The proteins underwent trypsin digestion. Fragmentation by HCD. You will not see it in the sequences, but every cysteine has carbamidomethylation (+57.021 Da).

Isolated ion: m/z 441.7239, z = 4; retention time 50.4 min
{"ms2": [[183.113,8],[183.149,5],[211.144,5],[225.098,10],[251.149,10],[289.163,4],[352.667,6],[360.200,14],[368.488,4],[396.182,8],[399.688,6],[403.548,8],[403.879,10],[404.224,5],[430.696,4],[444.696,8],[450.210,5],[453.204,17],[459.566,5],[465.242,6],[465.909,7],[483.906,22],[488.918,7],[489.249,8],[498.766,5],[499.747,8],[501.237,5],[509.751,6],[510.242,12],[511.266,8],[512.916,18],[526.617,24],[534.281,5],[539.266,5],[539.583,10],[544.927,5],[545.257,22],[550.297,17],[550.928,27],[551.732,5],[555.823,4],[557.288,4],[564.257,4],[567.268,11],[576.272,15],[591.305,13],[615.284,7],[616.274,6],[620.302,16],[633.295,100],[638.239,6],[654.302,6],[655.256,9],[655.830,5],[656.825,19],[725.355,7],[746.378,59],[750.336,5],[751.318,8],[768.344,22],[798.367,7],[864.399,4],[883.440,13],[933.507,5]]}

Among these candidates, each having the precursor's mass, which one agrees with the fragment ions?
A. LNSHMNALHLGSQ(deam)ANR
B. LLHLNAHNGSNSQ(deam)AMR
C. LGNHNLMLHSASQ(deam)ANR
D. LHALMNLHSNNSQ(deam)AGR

LNSHMNALHLGSQ(deam)ANR, candidate A.

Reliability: 99%
Peaks accounted for: internal SH (225.098), internal LH (251.149), y2 (289.163), y3 (360.200), y13^3 (483.906), y4 (489.249), y9^2 (498.766), b9-17^2 (501.237), b9^2 (509.751), y14^3 (512.916), y10^2 (534.281), y15^3 (550.928), b10-18^2 (557.288), y5 (576.272), y11^2 (591.305), y6-18 (615.284), y6-17 (616.274), y6 (633.295), y12^2 (656.825), y13^2 (725.355), y7 (746.378), b7-18 (750.336), b7-17 (751.318), b7 (768.344), b8-17 (864.399), y8 (883.440)